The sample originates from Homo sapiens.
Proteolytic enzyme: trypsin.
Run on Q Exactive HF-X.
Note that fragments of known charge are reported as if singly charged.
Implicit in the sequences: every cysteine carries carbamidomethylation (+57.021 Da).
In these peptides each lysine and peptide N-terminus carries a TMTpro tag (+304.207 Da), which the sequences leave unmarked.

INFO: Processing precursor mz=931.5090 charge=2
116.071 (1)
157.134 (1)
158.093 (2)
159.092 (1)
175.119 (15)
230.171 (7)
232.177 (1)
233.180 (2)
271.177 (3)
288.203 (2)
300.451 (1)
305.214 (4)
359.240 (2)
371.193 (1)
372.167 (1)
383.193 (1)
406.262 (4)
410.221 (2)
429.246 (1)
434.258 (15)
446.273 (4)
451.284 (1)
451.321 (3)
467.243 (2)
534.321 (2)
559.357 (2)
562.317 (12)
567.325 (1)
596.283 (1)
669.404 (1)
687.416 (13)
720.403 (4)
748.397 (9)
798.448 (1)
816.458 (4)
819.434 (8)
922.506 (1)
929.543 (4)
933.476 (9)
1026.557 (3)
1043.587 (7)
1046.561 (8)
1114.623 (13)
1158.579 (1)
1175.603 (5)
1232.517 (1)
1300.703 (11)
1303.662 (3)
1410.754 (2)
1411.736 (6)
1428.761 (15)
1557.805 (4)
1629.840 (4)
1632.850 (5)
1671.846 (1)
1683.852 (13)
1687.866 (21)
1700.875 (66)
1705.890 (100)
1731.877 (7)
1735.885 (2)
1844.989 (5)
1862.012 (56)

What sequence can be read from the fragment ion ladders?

The neutral mass of the precursor (m/z 931.5090, 2+) is 1861.003 Da.

y series, C-terminal residue first, counted from water plus a proton (19.018):
y1 175.119: +156.101 = R
y2 288.203: +113.084 = L/I
y3 359.240: +71.037 = A
y4 446.273: +87.033 = S
y5 559.357: +113.084 = L/I
y6 687.416: +128.059 = Q
y7 816.458: +129.042 = E
y8 929.543: +113.085 = L/I
y9 1043.587: +114.044 = N
y10 1114.623: +71.036 = A
y11 1300.703: +186.080 = W
y12 1428.761: +128.058 = Q
Beyond the last y ion, up to the whole peptide (MH+): 433.25 = E with the terminal +304.21

We read the b series from the N-terminus, starting from a proton (1.007):
b1 434.258: +433.251 = E with the terminal +304.21
b2 562.317: +128.059 = Q
b3 748.397: +186.080 = W
b4 819.434: +71.037 = A
b5 933.476: +114.042 = N
b6 1046.561: +113.085 = L/I
b7 1175.603: +129.042 = E
b8 1303.662: +128.059 = Q

For the matched peptide, EQWANLEQLSAIR, the calculated mass is 1861.002 Da. The steps do not tell L from I, so the letters chosen there are not shown by the ladders.

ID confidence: 0.99
Assignments:
158.093	y1-NH3
159.092	imm W
175.119	y1
271.177	y2-NH3
288.203	y2
305.214	tag ion
359.240	y3
371.193	internal LEQ
372.167	internal WAN
406.262	a1
429.246	y4-NH3
434.258	b1
446.273	y4
534.321	a2
559.357	y5
562.317	b2
669.404	y6-H2O
687.416	y6
720.403	a3
748.397	b3
798.448	y7-H2O
816.458	y7
819.434	b4
922.506	prec-H2O 2+
929.543	y8
933.476	b5
1026.557	y9-NH3
1043.587	y9
1046.561	b6
1114.623	y10
1158.579	b7-NH3
1175.603	b7
1300.703	y11
1303.662	b8
1410.754	y12-H2O
1411.736	y12-NH3
1428.761	y12
1862.012	prec